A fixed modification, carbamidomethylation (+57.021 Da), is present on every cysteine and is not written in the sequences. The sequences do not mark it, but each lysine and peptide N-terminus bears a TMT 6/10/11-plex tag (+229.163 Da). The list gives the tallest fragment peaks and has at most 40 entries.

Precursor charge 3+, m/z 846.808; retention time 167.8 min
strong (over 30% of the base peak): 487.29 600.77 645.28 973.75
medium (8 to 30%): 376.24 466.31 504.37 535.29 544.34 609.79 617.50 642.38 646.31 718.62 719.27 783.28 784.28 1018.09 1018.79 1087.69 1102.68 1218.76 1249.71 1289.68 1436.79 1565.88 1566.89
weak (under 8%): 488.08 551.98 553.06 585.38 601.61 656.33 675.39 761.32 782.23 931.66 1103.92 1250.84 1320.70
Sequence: ELLAQFSSLAFEPMQLQK (0.99)
Molecular formula: C111[13C]8H190N24[15N]2O32S; Calculated mass: 2537.3969 Da; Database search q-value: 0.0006; Measured neutral mass: 2537.402 Da
Peak annotations:
| m/z | ion |
|---|---|
| 376.24 | y1 |
| 504.37 | y2 |
| 617.50 | y3 |
| 973.75 | y6 |
| 1102.68 | y7 |
| 551.98 | y7++ |
| 1249.71 | y8 |
| 1320.70 | y9 |
| 761.32 | y11++ |
| 585.38 | b3 |
| 656.33 | b4 |
| 784.28 | b5 |
| 931.66 | b6 |
| 466.31 | b6++ |
| 1218.76 | b9 |
| 609.79 | b9++ |
| 1289.68 | b10 |
| 645.28 | b10++ |
| 1436.79 | b11 |
| 719.27 | b11++ |
| 1565.88 | b12 |
| 783.28 | b12++ |
| 1018.09 | b16++ |
| 1087.69 | b8-H2O |
| 600.77 | b9-H2O++ |
| 487.29 | y6++ or y2-NH3 |
| 1250.84 | y8 isotope |
| 1566.89 | b12 isotope |

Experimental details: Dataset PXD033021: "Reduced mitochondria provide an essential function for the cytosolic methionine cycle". Taxonomy: Paratrimastix pyriformis. Digestion: trypsin. Acquisition: CID on Orbitrap Fusion. Fragment tolerance: 0.5 m/z.